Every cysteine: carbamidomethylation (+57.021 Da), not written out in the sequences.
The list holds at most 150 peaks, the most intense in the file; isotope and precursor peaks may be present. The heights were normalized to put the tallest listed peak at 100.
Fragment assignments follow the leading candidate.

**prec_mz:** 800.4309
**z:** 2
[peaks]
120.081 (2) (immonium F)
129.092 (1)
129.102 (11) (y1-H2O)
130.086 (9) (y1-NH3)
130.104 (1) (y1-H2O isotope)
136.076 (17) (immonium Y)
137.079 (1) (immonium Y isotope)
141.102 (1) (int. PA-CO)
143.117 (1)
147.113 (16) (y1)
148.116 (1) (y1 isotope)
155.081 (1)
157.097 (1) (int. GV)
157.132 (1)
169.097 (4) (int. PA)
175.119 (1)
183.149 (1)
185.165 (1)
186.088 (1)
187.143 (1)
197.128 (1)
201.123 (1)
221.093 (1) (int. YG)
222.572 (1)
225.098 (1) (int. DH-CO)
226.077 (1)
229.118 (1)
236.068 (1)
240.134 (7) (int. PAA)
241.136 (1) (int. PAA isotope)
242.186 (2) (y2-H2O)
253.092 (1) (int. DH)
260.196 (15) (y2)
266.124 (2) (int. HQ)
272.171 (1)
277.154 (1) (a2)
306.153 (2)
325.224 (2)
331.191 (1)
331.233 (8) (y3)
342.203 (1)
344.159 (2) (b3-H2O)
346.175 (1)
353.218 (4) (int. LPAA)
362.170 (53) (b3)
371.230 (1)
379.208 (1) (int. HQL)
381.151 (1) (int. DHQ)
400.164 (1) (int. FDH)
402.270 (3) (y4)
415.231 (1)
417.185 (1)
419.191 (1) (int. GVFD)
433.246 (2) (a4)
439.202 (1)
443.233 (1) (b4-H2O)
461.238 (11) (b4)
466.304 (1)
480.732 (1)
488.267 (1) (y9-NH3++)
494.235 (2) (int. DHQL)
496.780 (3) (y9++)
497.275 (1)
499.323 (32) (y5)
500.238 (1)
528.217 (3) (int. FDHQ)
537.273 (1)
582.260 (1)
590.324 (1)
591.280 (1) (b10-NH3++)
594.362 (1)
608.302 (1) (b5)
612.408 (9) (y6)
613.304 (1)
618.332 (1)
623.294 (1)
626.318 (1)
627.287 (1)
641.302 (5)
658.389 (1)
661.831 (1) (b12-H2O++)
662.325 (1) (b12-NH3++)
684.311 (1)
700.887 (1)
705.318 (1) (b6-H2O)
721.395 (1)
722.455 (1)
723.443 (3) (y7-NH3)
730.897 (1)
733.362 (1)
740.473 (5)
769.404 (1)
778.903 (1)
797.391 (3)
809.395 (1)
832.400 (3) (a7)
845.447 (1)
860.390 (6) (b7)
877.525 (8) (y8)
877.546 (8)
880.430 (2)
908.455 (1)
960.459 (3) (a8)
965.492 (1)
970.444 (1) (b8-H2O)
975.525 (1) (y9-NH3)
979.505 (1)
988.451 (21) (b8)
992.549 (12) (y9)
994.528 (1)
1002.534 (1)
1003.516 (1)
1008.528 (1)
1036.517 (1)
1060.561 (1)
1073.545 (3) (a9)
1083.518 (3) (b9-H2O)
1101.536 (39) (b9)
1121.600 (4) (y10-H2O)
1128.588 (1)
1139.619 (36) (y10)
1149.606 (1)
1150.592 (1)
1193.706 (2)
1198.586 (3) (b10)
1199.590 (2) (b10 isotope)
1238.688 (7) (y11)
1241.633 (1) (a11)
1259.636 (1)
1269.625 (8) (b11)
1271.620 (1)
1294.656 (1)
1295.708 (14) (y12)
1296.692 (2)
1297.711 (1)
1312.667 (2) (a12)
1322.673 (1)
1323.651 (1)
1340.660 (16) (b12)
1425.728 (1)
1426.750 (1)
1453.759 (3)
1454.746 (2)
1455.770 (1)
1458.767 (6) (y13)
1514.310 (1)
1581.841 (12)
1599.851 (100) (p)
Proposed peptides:
1) [+27.9949]-IYGVFDHQLPAALK (fairly high, 90%)
PTMs: formylation on the N-terminus | Elemental formula: C76H114N18O20 | Calculated monoisotopic mass: 1598.8457 Da | Precursor mass error: +1.0 ppm | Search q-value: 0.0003 | Source protein: Phragmoplastin DRP1C (DRP1C, Q8LF21) | Location: 361-374 | Neutral mass: 1598.847 Da

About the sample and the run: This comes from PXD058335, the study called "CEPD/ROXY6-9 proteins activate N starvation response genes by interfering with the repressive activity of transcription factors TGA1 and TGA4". Organism(s): Arabidopsis thaliana. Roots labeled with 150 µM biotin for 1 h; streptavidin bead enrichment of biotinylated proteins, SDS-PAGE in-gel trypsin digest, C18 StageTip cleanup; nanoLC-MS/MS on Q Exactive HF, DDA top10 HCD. Recorded for this sample: strain: Col-0; material: root; treatment: biotin 150 µM, 1 h; extract: streptavidin pull-down of biotinylated proteins. Peptides were produced with trypsin as the protease. The instrument used was Q Exactive HF. Fragment peaks have been charge-reduced to 1+ wherever their charge could be determined.